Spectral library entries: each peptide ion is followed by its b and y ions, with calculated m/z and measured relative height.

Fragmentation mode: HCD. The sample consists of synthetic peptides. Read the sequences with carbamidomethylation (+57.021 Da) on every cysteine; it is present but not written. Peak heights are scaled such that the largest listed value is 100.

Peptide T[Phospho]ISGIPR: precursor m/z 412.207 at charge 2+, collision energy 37
175.119|29.0 = y_1
272.172|100.0 = y_2
385.256|17.0 = y_3
442.277|24.0 = y_4
529.309|61.0 = y_5
642.393|10.0 = y_6

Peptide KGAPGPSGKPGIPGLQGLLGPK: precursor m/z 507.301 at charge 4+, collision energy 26
244.166|3.0 = y_2
257.161|12.0 = b_3
301.187|11.0 = y_3
356.721|9.0 = y_7++
401.228|3.0 = b_14+++
411.235|7.0 = b_5
413.263|3.0 = y_8++
414.271|7.0 = y_4
467.759|4.0 = b_11++
490.300|28.0 = y_10++
500.616|3.0 = b_17+++
524.301|39.0 = b_12++
527.355|3.0 = y_5
584.377|53.0 = y_6
595.320|3.0 = b_7
601.338|100.0 = b_14++
652.341|2.0 = b_8
657.880|34.0 = b_15++
712.435|39.0 = y_7
721.909|2.0 = b_16++
750.420|6.0 = b_17++
759.954|1.0 = y_16++
780.436|2.0 = b_9
806.962|3.0 = b_18++
825.519|3.0 = y_8
882.541|6.0 = y_9
934.510|1.0 = b_11
979.594|2.0 = y_10
1047.595|2.0 = b_12

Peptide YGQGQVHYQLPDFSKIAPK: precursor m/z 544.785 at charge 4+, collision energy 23
147.113|2.0 = y_1
215.143|2.0 = y_6+++
221.092|19.0 = b_2
244.166|3.0 = y_2
315.203|2.0 = y_3
349.151|10.0 = b_3
385.683|1.0 = b_7++
395.745|11.0 = y_7++
428.287|3.0 = y_4
501.785|12.0 = y_9++
515.280|5.0 = y_13+++
548.303|5.0 = y_14+++
558.327|3.0 = y_10++
587.786|3.0 = b_10++
590.989|2.0 = y_15+++
609.997|76.0 = y_16+++
621.313|2.0 = b_16+++
622.356|2.0 = y_11++
643.414|2.0 = y_6
644.992|5.0 = b_17+++
652.683|49.0 = y_17+++
671.690|100.0 = y_18+++
677.343|2.0 = b_18+++
693.826|6.0 = b_12++
703.888|5.0 = y_12++
772.417|2.0 = y_13++
905.509|2.0 = y_8
914.491|3.0 = y_16++
1002.562|5.0 = y_9

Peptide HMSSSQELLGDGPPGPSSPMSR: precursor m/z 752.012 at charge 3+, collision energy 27
175.119|3.0 = y_1
262.151|4.0 = y_2
269.107|3.0 = b_2
356.139|1.0 = b_3
381.184|7.0 = y_7++
394.156|11.0 = b_7++
443.171|1.0 = b_4
450.698|12.0 = b_8++
458.221|8.0 = y_9++
490.244|15.0 = y_4
506.748|100.0 = y_10++
507.240|46.0 = b_9++
530.203|2.0 = b_5
535.258|17.0 = y_11++
535.750|9.0 = b_10++
577.276|6.0 = y_5
621.283|5.0 = y_13++
621.775|5.0 = b_12++
658.261|7.0 = b_6
664.308|3.0 = y_6
670.301|2.0 = b_13++
677.825|4.0 = y_14++
747.338|1.0 = b_15++
761.361|29.0 = y_7
787.304|30.0 = b_7
818.383|14.0 = y_8
900.388|35.0 = b_8
915.435|56.0 = y_9
1012.488|21.0 = y_10
1013.472|26.0 = b_9
1069.510|12.0 = y_11
1070.494|8.0 = b_10
1184.536|4.0 = y_12
1185.521|11.0 = b_11
1241.558|16.0 = y_13
1242.542|38.0 = b_12
1354.642|3.0 = y_14
1493.669|1.0 = b_15

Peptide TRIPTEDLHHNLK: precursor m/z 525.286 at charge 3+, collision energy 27
147.113|41.4 = y_1
324.682|35.4 = y_5++
371.240|6.1 = b_3
374.240|14.1 = y_3
381.224|80.8 = y_6++
407.209|11.1 = b_7++
438.738|14.1 = y_7++
503.259|11.1 = y_8++
511.299|57.6 = y_4
532.280|28.3 = b_9++
569.341|9.1 = b_5
600.810|10.1 = b_10++
602.309|11.1 = y_10++
648.358|24.2 = y_5
657.831|68.7 = b_11++
658.852|23.2 = y_11++
698.383|9.1 = b_6
714.373|56.5 = b_12++
813.410|100.0 = b_7
876.469|6.1 = y_7
926.494|25.2 = b_8

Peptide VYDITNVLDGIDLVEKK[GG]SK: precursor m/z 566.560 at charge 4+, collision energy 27
147.113|1.0 = y_1
234.145|1.0 = y_2
263.139|3.0 = b_2
378.166|5.0 = b_3
473.290|2.0 = y_7++
476.283|1.0 = y_3
486.944|4.0 = y_12+++
491.250|4.0 = b_4
530.803|5.0 = y_8++
587.346|3.0 = y_9++
592.298|2.0 = b_5
604.378|3.0 = y_4
615.856|28.0 = y_10++
673.370|100.0 = y_11++
706.341|15.0 = b_6
729.912|57.0 = y_12++
733.420|4.0 = y_5
779.446|6.0 = y_13++
805.409|18.0 = b_7
832.489|4.0 = y_6
836.467|4.0 = y_14++
886.991|3.0 = y_15++
943.533|1.0 = y_16++
945.573|2.0 = y_7
1060.600|3.0 = y_8

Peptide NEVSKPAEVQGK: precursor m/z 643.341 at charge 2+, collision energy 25
147.113|4.0 = y_1
204.134|22.0 = y_2
244.093|62.0 = b_2
332.193|12.0 = y_3
343.161|51.0 = b_3
428.748|3.0 = y_8++
430.193|23.0 = b_4
431.261|13.0 = y_4
472.264|3.0 = y_9++
521.798|46.0 = y_10++
558.288|8.0 = b_5
560.304|3.0 = y_5
586.320|9.0 = y_11++
631.341|2.0 = y_6
726.378|2.0 = b_7
728.394|100.0 = y_7
855.421|9.0 = b_8
856.489|12.0 = y_8
943.521|56.0 = y_9
954.489|9.0 = b_9
1042.589|21.0 = y_10
1082.548|11.0 = b_10
1139.569|3.0 = b_11